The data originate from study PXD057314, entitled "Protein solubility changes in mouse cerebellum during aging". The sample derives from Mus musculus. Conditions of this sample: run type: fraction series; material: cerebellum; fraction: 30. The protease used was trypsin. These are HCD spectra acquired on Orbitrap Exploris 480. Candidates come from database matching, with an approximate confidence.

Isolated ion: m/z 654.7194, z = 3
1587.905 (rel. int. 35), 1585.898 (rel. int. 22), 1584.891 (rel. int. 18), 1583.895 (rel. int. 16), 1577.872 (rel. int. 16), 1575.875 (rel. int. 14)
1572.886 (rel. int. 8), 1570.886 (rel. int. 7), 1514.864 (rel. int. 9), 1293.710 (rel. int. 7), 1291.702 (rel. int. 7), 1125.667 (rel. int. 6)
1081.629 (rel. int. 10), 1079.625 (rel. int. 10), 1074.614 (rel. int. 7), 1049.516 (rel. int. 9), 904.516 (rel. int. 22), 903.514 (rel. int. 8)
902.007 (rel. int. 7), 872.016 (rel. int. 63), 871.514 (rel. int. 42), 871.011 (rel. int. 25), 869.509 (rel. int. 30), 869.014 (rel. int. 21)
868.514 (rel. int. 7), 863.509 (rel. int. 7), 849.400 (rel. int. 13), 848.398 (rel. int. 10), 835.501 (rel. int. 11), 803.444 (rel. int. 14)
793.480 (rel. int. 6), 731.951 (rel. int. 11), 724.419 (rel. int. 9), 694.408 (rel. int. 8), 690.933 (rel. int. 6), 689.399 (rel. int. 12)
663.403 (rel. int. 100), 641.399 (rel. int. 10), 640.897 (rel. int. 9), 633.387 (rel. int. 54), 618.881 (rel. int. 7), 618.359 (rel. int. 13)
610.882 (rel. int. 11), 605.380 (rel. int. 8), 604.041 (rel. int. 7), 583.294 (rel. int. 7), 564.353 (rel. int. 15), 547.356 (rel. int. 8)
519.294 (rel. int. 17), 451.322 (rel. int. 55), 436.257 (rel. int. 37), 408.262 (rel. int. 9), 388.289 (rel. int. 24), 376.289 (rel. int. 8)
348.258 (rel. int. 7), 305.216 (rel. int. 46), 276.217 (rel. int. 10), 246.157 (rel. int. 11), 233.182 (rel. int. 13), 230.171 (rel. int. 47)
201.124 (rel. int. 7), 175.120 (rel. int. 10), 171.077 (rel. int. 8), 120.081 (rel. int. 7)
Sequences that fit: {"[TMTpro]-MM[Oxidation]VANK[TMTpro]PDK[TMTpro]": "98%"}
Formula: C67[13C]21H151N15[15N]6O23S2
Monoisotopic mass: 1961.1260 Da
Precursor mass error: +5.3 ppm
Share of listed intensity explained: 36%
Organism: Mus musculus
Stretches of unproven order: N5-K6, P7-D8
What each peak is: 451.322 [y1+], 663.403 [y3+], 605.380 [y5++], 640.897 [y6++], 436.257 [b1+], 583.294 [b2+], 519.294 [b2-CH4SO+], 618.359 [b3-CH4SO+], 689.399 [b4-CH4SO+], 803.444 [b5-CH4SO+], 408.262 [a1+], 633.387 [p-CH4SO+++], 305.216 [tag ion], 641.399 [y6++ iso1]